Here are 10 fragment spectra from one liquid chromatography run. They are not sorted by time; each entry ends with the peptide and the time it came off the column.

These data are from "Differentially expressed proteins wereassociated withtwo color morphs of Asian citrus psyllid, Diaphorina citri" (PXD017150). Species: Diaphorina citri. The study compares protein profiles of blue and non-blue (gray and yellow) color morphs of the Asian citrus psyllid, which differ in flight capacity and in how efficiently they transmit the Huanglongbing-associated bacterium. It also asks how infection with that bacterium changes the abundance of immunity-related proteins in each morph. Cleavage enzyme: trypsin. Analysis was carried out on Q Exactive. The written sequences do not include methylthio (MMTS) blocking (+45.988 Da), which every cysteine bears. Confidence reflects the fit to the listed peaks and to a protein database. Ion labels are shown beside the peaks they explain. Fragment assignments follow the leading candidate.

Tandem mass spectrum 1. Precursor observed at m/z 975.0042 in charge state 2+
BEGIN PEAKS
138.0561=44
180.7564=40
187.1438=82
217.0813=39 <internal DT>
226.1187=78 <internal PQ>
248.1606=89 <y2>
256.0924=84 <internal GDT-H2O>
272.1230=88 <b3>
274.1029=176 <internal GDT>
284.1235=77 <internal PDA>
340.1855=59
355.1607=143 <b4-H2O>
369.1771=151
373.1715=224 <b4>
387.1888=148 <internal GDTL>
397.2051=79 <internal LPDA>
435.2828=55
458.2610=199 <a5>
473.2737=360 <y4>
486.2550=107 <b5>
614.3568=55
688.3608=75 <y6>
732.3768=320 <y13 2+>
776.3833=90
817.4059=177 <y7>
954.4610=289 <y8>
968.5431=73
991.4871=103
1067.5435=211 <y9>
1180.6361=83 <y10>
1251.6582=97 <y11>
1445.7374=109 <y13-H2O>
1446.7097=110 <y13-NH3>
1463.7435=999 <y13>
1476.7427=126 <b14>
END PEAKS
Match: VGDTLPDALLHENTPQTK
Reliability: 99%
Retention time: 42.0 min

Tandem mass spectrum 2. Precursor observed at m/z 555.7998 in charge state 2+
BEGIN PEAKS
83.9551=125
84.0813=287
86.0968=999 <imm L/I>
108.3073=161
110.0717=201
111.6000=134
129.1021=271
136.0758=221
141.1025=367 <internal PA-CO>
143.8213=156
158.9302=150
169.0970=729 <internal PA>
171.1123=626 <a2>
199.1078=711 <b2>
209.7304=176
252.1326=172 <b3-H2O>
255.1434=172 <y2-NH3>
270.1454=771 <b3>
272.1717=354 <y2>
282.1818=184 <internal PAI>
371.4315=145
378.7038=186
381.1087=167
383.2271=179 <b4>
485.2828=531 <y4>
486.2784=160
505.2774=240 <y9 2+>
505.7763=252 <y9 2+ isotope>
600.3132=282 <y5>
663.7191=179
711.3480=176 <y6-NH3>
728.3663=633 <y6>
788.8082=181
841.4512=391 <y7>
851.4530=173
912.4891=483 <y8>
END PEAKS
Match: TPAIQDNVPR
Reliability: 99%
Retention time: 22.2 min

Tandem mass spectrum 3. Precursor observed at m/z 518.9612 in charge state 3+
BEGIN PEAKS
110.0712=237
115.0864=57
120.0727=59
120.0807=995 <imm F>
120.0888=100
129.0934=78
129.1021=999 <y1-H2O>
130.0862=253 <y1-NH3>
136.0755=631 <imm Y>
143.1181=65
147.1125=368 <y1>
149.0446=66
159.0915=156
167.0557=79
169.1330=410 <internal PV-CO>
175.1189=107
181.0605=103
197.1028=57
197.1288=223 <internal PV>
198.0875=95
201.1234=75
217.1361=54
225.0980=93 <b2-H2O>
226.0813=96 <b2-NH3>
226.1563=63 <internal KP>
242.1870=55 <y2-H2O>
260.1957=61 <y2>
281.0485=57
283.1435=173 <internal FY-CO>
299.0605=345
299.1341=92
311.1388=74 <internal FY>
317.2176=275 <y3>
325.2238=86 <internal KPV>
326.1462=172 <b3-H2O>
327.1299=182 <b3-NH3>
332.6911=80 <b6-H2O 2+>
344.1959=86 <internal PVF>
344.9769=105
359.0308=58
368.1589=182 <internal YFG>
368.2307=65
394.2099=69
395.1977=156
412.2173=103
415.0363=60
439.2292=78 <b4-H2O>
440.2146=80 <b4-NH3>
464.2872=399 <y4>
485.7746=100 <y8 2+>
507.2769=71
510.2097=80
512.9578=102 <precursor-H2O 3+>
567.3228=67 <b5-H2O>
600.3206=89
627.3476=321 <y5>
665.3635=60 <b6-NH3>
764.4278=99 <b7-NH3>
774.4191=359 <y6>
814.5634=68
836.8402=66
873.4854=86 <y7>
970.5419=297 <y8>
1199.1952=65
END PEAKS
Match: QNTLKPVFYFGLK
Reliability: 99%
Retention time: 54.8 min

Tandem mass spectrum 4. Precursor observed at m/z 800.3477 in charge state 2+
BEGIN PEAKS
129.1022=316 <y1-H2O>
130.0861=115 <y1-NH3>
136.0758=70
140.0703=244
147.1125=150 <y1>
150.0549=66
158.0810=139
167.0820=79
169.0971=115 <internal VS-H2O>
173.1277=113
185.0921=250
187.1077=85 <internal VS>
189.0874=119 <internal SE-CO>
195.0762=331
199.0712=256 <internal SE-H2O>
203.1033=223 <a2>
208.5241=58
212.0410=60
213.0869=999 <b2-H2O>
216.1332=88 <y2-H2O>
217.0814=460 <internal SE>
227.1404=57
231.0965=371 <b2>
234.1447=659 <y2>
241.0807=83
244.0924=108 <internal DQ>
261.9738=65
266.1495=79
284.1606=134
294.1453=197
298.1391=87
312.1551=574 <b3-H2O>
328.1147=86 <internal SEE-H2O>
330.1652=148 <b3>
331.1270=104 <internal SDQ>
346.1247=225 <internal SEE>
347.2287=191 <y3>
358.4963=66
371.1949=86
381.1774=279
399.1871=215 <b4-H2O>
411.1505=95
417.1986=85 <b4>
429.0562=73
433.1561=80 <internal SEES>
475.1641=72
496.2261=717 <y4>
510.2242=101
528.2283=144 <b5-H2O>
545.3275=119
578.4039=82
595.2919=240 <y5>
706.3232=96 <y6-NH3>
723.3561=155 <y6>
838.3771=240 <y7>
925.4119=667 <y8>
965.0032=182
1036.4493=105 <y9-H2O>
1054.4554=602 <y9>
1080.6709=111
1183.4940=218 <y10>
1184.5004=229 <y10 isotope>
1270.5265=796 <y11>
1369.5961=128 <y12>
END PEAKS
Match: ETVSEESDQVCLSK
Reliability: 99%
Retention time: 34.7 min

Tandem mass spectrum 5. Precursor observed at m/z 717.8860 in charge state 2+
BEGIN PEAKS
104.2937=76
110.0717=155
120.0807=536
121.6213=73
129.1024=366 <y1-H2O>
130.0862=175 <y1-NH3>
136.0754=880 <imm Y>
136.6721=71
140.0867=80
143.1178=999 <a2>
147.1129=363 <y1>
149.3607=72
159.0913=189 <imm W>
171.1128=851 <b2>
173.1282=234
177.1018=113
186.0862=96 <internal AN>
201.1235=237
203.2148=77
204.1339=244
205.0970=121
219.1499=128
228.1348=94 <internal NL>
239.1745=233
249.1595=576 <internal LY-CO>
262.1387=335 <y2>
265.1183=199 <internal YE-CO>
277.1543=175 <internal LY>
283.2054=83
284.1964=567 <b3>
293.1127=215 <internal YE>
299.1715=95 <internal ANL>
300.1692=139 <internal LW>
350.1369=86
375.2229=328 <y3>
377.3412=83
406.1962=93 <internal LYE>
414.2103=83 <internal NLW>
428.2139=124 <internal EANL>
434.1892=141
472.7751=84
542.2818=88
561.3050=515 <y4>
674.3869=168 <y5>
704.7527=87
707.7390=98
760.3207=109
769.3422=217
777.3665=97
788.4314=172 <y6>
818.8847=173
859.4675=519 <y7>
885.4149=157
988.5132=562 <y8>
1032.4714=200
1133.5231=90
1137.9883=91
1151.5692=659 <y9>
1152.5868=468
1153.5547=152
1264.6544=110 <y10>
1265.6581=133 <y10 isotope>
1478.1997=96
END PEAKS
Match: GLLYEANLWLDK
Reliability: 99%
Retention time: 67.9 min

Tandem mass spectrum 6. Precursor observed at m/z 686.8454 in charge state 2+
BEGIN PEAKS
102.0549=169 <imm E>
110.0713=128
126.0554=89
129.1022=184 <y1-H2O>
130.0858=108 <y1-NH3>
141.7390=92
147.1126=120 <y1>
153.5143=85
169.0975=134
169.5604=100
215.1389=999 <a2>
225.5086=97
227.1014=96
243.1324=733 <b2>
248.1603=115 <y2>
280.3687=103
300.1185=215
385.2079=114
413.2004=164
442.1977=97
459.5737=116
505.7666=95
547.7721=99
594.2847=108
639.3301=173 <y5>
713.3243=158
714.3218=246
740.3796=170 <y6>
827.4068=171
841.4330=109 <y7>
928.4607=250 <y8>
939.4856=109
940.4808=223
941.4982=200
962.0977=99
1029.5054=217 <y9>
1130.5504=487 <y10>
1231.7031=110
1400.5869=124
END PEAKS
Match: IETTSTTYEVTK
Reliability: 99%
Retention time: 21.5 min

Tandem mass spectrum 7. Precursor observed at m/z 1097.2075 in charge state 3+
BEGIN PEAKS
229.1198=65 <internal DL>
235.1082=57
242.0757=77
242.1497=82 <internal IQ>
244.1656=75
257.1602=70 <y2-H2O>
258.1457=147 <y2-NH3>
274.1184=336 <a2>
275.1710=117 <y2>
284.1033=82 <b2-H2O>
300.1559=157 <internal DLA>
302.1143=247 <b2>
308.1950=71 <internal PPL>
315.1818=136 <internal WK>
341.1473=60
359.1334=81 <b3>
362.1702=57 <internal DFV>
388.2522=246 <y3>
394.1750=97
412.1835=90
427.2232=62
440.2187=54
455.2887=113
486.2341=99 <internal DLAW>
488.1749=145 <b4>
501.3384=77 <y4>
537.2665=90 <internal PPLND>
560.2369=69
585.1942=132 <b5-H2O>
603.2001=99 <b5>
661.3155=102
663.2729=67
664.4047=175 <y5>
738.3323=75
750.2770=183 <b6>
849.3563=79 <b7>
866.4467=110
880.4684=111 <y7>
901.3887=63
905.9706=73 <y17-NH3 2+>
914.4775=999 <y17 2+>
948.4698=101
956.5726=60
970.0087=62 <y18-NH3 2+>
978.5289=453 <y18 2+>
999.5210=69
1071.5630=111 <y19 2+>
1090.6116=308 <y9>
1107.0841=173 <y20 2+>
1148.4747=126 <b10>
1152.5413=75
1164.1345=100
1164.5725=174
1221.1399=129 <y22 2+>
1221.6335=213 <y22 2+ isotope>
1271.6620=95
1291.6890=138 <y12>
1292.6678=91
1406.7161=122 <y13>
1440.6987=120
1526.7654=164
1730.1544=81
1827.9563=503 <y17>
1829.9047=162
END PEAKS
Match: DWGEDFVDLAWKPPLNDGGSPITDYIIQK
Reliability: 99%
Retention time: 87.2 min

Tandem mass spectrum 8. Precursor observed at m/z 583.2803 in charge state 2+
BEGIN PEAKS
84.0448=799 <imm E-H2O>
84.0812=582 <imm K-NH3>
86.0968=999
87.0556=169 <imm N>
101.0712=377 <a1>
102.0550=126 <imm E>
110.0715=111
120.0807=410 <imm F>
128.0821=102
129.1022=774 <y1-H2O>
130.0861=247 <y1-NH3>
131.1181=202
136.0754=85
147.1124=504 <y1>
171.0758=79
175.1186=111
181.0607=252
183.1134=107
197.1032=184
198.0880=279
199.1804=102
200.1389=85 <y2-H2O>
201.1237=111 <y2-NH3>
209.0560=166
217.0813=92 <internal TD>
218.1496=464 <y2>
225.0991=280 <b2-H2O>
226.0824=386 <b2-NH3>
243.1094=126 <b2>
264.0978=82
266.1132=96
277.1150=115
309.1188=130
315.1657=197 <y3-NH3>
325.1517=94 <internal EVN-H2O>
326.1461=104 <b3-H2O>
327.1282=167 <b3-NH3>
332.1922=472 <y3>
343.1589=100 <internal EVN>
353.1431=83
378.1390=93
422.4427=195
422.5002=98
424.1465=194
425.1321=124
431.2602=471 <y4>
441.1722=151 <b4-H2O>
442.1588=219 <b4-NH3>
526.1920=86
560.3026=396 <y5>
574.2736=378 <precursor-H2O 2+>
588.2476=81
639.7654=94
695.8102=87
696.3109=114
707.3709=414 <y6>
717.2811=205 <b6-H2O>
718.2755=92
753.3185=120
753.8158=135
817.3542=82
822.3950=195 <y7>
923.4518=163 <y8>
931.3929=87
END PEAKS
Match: QNTDFEVNAK
Reliability: 99%
Retention time: 19.0 min

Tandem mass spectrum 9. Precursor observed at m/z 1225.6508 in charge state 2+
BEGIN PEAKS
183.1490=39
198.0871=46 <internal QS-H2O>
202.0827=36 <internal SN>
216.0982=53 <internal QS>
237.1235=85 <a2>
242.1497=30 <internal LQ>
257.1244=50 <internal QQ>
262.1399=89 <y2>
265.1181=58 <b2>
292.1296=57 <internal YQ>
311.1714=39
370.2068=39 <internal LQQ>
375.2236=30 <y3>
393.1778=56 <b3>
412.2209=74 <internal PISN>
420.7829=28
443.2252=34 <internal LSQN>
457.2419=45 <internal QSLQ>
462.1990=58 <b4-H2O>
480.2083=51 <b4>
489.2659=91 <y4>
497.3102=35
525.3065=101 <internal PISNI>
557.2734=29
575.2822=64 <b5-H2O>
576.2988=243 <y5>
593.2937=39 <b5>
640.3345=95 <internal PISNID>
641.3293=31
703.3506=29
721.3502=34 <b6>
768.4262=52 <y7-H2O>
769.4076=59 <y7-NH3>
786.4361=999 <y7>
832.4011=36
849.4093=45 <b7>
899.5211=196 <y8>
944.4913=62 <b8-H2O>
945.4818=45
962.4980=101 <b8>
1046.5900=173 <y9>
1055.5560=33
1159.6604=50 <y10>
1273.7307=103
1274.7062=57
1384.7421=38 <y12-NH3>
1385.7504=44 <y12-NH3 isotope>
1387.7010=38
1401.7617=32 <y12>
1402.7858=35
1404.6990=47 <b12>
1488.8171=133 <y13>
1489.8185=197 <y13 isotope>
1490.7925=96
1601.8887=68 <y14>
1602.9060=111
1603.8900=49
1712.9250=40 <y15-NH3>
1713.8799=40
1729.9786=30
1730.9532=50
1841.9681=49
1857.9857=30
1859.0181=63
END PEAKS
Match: TYQSLQQLSQNIFLPISNIDK
Reliability: 99%
Retention time: 79.2 min

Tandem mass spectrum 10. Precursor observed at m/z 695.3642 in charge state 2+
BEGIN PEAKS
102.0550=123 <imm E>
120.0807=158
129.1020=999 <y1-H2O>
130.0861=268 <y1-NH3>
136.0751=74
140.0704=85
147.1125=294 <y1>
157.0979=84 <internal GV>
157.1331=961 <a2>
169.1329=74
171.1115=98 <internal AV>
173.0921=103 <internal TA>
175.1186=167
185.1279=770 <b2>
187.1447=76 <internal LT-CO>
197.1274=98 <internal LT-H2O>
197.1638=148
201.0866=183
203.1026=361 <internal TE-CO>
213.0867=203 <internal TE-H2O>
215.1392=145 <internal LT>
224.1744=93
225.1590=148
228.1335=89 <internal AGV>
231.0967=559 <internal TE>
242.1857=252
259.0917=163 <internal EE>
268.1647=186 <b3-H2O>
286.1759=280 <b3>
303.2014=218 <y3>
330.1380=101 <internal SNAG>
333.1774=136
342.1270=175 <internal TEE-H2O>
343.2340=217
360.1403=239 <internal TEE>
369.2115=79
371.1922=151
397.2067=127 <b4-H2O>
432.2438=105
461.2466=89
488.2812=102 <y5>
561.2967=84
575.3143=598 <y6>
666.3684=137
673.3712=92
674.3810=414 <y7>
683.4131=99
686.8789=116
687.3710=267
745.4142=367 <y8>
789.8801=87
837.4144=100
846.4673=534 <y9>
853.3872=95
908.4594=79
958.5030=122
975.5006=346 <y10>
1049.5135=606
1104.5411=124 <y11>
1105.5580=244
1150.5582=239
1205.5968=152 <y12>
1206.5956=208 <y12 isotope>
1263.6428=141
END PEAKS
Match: ALTEETAVSNAGVK
Reliability: 99%
Retention time: 25.4 min